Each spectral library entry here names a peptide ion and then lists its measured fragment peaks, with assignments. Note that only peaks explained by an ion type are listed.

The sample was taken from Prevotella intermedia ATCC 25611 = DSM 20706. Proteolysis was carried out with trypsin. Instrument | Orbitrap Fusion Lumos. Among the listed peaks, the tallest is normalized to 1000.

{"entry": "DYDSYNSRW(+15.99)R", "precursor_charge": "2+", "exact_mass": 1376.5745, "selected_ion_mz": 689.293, "mz_values": [492.7354, 631.7801, 251.1025, 136.0754, 717.3409, 175.1187, 279.0974, 1082.4613, 680.7858, 359.1816, 967.4357, 394.1240, 377.1929, 680.2897, 880.4035, 603.2994, 1001.3922, 483.7307, 463.1459, 112.0867, 481.1559, 550.2474, 449.2197, 622.7734], "intensity_values": [1000, 746, 712, 244, 240, 234, 195, 191, 182, 174, 170, 169, 111, 102, 97, 95, 92, 75, 71, 66, 60, 58, 50, 50], "label": ["y7²⁺", "y9²⁺", "a2", "imm(Y)", "y5-NH3", "y1", "b2", "y8-NH3", "precursor-NH3²⁺", "y2-H2O", "y7-NH3", "b3", "y2", "precursor-H2O²⁺", "y6-NH3", "y4-NH3", "b8", "y7-H2O²⁺", "b4-H2O", "imm(R-NH3)", "b4", "y8²⁺", "y6²⁺", "y9-H2O²⁺"]}
Confidence: 90%